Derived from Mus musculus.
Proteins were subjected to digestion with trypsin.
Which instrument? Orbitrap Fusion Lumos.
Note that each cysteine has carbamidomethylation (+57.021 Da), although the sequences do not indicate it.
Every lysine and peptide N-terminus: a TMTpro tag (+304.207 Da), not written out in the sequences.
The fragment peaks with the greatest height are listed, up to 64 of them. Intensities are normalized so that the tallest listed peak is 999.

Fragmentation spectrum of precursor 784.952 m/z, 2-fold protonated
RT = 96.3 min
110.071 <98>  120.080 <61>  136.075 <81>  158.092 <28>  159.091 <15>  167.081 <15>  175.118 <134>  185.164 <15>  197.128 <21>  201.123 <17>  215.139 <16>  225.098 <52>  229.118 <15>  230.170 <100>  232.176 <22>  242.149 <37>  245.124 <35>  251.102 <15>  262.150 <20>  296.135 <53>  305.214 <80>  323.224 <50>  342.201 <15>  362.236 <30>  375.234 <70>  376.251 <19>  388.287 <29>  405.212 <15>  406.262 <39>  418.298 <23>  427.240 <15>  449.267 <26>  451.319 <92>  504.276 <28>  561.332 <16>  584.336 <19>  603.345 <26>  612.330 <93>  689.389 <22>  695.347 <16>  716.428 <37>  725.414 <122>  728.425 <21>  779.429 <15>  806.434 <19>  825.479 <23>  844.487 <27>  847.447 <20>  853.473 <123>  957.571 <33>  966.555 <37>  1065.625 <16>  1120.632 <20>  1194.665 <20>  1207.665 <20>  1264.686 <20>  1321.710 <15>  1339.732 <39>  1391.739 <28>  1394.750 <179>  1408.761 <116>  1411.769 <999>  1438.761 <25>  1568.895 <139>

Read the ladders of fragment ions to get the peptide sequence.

From precursor m/z 784.952 and charge 2+, the neutral mass comes to 1567.889 Da.

y ions: C-terminus first, starting mass water plus a proton (19.018):
y1 175.118: +156.100 = R
y2 262.150: +87.032 = S
y3 375.234: +113.084 = L/I
y4 504.276: +129.042 = E
y5 603.345: +99.069 = V
y6 716.428: +113.083 = L/I
y7 844.487: +128.059 = Q
y8 957.571: +113.084 = L/I
y9 1120.632: +163.061 = Y
y10 1207.665: +87.033 = S
Difference between MH+ and the last y ion: 361.23 = G with the terminal +304.21

b-ion ladder, read starting at the N-terminus, from a single proton (1.007):
b1 362.236: +361.229 = G with the terminal +304.21
b2 449.267: +87.031 = S
b3 612.330: +163.063 = Y
b4 725.414: +113.084 = L/I
b5 853.473: +128.059 = Q
b6 966.555: +113.082 = L/I
b7 1065.625: +99.070 = V
b8 1194.665: +129.040 = E
Whole peptide (MH+, less water) minus the last b ion: 356.22 = an unresolved gap

The matched peptide reads GSYLQLVEISR and has a calculated mass of 1567.889 Da. Telling L from I takes more than these masses.

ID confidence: 99%
Assigned peaks:
175.118  y1
262.150  y2
375.234  y3
504.276  y4
603.345  y5
716.428  y6
844.487  y7
957.571  y8
1120.632  y9
1207.665  y10
362.236  b1
449.267  b2
612.330  b3
725.414  b4
853.473  b5
966.555  b6
1065.625  b7
1194.665  b8
158.092  y1-NH3
245.124  y2-NH3
584.336  a3
825.479  a5
1568.895  p
342.201  LVE internal
405.212  YLQ internal
136.075  imm. Y
305.214  tag ion